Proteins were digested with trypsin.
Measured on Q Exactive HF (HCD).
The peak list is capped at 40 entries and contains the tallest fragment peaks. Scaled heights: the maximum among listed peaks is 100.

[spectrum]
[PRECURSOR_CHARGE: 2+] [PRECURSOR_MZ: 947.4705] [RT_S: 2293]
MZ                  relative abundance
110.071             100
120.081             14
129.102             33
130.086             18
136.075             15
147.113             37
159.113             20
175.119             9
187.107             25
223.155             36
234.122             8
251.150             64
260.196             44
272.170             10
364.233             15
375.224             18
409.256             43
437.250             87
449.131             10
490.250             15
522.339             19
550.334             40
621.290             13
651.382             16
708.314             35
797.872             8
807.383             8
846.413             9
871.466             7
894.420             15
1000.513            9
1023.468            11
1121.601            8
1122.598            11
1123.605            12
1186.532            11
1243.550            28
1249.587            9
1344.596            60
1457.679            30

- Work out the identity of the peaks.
  147.113	y1 +K
260.196	y2 +L
375.224	y3 +D
490.250	y4 +D
621.290	y5 +M
807.383	y7 +VS
894.420	y8 +S
1023.468	y9 +E
1186.532	y10 +Y
1243.550	y11 +G
1344.596	y12 +T
1457.679	y13 +L
797.872	y14++ +H
187.107	b2 +SV
437.250	b4 +LH
550.334	b5 +L
651.382	b6 +T
871.466	b8 +GY
1000.513	b9 +E
129.102	y1-H2O
130.086	y1-NH3
159.113	a2
409.256	a4
522.339	a5
223.155	LH-CO internal
251.150	LH internal
364.233	LHL internal
449.131	SMDD internal
110.071	Imm-H
136.075	Imm-Y

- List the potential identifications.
  SVLHLTGYESVSMDDLK, secure

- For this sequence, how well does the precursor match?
  The m/z should be 947.4668 in theory, so the error is +3.9 ppm.

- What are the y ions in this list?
  y1, y2, y3, y4, y5, y7, y8, y9, y10, y11, y12, y13 and y14.